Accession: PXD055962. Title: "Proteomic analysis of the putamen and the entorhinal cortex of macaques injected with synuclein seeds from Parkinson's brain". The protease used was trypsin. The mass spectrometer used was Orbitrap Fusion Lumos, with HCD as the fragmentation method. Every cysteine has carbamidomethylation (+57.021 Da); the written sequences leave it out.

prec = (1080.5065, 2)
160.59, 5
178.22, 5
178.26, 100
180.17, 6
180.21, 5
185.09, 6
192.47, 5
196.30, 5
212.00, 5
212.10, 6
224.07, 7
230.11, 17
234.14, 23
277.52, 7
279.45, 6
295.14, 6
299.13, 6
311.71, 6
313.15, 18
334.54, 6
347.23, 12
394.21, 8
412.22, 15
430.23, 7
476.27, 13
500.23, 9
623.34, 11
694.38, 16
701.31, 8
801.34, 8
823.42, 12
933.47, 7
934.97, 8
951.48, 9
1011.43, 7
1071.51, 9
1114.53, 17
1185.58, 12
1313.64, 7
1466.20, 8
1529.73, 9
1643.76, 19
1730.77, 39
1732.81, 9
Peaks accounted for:
m/z 212.10: b2-H2O
m/z 230.11: b2
m/z 234.14: y2
m/z 313.15: b3-H2O
m/z 347.23: y3
m/z 412.22: b4-H2O
m/z 430.23: b4
m/z 476.27: y4
m/z 500.23: b5-NH3
m/z 623.34: y5
m/z 694.38: y6
m/z 701.31: b7-H2O
m/z 823.42: y7
m/z 933.47: y8-H2O
m/z 951.48: y8
m/z 1071.51: precursor-H2O(2+)
m/z 1114.53: y9
m/z 1185.58: y10
m/z 1313.64: y11
m/z 1643.76: y14
m/z 1730.77: y15
Top candidate: QTTVSN(+0.98)SQQAYQEAFEISK
P(correct): 50%
Next best: QTTVSNSQ(+0.98)QAYQEAFEISK - 45%
These differ only in where the modification sits.
Precursor neutral mass: 2158.998 Da